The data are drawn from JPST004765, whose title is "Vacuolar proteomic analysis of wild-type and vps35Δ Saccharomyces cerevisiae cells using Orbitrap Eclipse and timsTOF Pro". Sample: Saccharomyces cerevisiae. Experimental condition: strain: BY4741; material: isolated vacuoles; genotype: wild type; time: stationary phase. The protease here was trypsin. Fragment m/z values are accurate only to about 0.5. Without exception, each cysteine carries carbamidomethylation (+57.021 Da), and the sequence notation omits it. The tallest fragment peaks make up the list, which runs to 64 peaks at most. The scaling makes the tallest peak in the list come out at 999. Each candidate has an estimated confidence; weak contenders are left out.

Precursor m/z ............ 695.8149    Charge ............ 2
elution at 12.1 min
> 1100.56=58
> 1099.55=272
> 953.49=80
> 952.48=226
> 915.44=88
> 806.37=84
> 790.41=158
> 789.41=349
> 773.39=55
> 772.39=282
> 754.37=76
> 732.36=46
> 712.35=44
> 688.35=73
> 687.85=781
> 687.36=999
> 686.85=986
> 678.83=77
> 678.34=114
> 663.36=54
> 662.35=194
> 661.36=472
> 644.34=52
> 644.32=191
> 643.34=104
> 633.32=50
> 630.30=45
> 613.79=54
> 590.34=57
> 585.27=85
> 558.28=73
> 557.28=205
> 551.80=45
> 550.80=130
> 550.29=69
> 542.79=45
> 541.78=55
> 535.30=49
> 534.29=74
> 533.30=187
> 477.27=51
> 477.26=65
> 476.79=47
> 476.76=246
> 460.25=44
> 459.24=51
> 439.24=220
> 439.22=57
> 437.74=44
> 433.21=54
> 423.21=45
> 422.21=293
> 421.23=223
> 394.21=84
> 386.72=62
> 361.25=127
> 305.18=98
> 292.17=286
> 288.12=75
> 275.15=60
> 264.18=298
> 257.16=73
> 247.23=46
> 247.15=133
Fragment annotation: y3 +DVK 361.25, y5 +GD 533.30, y6 +Q 661.36, y7 +Q 789.41, y8 +Y 952.48, y8 2+ 476.76, y9 +F 1099.55, y9 2+ 550.29, b2 +QY 292.17, b3 +F 439.24, b7 915.44, y4-NH3 459.24, y6-H2O 643.34, y6-NH3 644.32, y7-NH3 772.39, b2-NH3 275.15, b3-H2O 421.23, b3-NH3 422.21, b4-NH3 585.27, b5-H2O 712.35, a2 264.18, p-H2O 2+ 686.85, b3-NH3 iso1 423.21, y5 iso1 534.29, y6 iso1 662.35, y7-NH3 iso1 773.39, y7 iso1 790.41, y8 iso1 953.49, y9 iso1 1100.56
Ranking: {"QYFYQQGDDVK": "very strong, 99%"}
Monoisotopic mass: 1389.6201 Da
Mass error: -3.5 ppm
Bond coverage: 7 of 10
Precursor neutral mass: 1389.615 Da
Order not fixed by the main ion series: Q1-Y2, D9-K11